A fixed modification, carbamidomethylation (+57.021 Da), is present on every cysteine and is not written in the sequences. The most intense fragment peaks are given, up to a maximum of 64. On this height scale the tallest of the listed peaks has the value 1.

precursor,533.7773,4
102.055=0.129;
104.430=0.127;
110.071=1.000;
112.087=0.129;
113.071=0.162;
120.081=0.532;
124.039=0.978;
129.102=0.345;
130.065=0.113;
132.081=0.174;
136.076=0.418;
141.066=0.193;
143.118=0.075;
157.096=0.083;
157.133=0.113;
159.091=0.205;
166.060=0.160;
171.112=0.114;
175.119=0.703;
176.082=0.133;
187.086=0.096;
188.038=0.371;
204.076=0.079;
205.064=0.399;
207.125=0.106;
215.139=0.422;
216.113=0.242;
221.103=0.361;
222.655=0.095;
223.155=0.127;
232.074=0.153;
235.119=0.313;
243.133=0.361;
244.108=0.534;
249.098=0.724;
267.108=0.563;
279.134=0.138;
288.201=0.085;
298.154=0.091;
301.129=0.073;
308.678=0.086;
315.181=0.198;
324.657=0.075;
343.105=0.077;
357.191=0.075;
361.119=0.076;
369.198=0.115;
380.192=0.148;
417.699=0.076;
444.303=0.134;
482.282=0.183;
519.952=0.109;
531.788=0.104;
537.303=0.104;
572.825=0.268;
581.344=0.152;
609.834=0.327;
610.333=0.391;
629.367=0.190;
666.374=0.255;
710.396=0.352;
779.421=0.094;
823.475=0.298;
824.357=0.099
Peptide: GM[Oxidation]VSSPHYLASGSGLEVLRR
ID confidence: good
Precursor error: -2.0 ppm; Intensity explained: 26%; Backbone bonds with an ion: 7 of 19; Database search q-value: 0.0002; From protein: Glutathione hydrolase proenzyme (ggt_1, A0ABR4RG73); Position in protein: 19-38
Labelled peaks: 175.119 = y1, 444.303 = y3, 222.655 = y3 2+, 537.303 = y10 2+, 572.825 = y11 2+, 629.367 = y12 2+, 779.421 = y14 2+, 519.952 = y14 3+, 205.064 = b2, 141.066 = b2-CH4SO, 102.055 = Imm-E, 110.071 = Imm-H, 112.087 = Imm-R-NH3, 136.076 = Imm-Y

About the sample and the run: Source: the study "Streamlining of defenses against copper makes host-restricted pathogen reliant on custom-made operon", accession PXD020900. This one is from Bordetella bronchiseptica. Recorded for this sample: material: cells; medium: Stainer-Scholte medium. Peptides were generated by digestion with trypsin. The data come from Q Exactive.